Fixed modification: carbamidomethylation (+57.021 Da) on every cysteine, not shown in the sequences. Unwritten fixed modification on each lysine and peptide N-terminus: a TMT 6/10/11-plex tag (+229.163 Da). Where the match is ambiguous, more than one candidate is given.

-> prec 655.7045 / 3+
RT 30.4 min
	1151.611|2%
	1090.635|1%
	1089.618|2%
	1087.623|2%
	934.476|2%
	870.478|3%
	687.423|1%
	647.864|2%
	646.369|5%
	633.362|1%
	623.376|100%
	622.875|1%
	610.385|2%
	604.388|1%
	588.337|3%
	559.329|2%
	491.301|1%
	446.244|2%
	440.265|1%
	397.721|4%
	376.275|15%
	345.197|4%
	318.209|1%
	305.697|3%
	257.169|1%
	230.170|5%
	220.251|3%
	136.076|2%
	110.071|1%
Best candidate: VNHVDIYGIDPHK
Probability: 90%
Formula: C84[13C]8H143N21[15N]2O24
Mass error: +1.6 ppm
Matched intensity: 19%
Taxon: Oceanidesulfovibrio marinus
Order not shown by the fragments: V1-D5, I6-D10
Peaks accounted for:
mz,ion
376.28,y1
257.17,y2++
610.39,y3
305.70,y3++
397.72,b5++
110.07,imm(H)
136.08,imm(Y)
230.17,cleaved tag

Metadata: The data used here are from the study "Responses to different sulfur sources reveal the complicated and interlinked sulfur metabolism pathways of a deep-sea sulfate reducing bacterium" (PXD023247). Species sampled: Oceanidesulfovibrio marinus. Experimental condition: run type: fraction series; strain: CS1; material: cells. The proteins had been digested by trypsin. Measured on Q Exactive Plus (HCD).